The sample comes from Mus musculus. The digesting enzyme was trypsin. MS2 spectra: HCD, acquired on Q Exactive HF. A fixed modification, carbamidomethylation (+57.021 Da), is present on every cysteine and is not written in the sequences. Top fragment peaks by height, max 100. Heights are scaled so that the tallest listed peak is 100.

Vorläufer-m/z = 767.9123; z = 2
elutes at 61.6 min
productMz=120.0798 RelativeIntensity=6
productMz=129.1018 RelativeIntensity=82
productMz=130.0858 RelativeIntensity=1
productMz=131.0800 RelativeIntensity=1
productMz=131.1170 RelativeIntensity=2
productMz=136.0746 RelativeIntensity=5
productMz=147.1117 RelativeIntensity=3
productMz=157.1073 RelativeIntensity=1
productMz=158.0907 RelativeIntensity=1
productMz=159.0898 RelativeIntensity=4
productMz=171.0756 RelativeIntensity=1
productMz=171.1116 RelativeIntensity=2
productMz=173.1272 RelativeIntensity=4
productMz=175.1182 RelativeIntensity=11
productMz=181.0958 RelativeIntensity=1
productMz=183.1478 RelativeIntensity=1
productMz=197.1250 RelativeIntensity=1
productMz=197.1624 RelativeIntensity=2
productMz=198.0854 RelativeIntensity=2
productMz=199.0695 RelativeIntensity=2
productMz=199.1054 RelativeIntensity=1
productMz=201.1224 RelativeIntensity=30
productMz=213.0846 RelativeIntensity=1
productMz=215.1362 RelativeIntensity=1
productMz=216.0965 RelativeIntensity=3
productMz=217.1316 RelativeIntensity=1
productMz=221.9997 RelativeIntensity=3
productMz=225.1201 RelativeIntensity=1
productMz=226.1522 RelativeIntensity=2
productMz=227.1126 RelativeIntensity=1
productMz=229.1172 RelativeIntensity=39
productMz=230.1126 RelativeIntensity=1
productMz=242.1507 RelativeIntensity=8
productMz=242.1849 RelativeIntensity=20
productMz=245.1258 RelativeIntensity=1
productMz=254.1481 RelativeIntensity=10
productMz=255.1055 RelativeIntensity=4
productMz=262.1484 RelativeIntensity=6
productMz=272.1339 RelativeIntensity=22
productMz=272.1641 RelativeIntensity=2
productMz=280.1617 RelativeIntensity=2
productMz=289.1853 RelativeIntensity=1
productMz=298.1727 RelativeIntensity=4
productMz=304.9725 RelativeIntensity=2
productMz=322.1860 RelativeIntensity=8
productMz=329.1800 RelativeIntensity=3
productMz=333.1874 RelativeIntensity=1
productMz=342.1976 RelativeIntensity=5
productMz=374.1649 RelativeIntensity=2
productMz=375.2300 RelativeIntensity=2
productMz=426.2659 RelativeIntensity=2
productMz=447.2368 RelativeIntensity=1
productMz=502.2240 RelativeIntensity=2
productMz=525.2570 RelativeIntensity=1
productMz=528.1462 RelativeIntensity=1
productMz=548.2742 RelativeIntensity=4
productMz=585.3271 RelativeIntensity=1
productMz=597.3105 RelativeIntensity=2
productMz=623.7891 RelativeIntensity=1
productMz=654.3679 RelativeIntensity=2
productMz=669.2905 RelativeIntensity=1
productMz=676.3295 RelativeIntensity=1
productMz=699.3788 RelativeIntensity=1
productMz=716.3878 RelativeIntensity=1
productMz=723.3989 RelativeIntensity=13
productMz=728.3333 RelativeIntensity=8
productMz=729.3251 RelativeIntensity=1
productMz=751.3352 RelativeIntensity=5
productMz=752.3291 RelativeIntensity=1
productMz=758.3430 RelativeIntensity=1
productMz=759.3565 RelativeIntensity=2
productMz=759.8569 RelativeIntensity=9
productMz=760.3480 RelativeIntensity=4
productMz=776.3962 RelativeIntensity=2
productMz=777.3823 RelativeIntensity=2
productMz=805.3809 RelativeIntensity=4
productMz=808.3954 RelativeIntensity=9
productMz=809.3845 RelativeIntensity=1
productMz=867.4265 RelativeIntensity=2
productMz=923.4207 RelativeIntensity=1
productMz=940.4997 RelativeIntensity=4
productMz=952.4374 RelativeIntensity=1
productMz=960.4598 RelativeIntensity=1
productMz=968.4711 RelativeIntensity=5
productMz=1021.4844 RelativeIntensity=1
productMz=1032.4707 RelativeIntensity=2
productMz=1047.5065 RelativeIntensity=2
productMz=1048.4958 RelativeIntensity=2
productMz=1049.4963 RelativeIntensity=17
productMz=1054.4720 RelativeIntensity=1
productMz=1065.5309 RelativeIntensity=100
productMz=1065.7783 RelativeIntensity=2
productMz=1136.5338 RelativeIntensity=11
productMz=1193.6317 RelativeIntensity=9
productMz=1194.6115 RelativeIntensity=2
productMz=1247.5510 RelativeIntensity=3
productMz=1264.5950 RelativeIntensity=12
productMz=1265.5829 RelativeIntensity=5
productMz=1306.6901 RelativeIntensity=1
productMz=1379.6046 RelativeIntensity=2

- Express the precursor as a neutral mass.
  The expression (m/z − 1.00728) × 2 evaluates to 1533.810 Da.

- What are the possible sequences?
  DILKPTVPYGEFR 0.99

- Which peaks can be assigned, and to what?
  175.1182: y1+, 322.1860: y2+, 867.4265: y7+, 968.4711: y8+, 1065.5309: y9+, 1193.6317: y10+, 597.3105: y10++, 1306.6901: y11+, 229.1172: b2+, 342.1976: b3+, 157.1073: y1-H2O+, 158.0907: y1-NH3+, 751.3352: y6-NH3+, 1047.5065: y9-H2O+, 1048.4958: y9-NH3+, 375.2300: b7-H2O++, 201.1224: a2+, 280.1617: int. PTV-H2O, 298.1727: int. PTV, 426.2659: int. KPTV, 120.0798: F immonium, 136.0746: Y immonium
Probable second peptide in the scan: RDPLMDTLSSMNR [z=2] - 272.1339: b2+, 728.3333: b6+, 808.3954: y7+, 923.4207: y8+, 1264.5950: y11+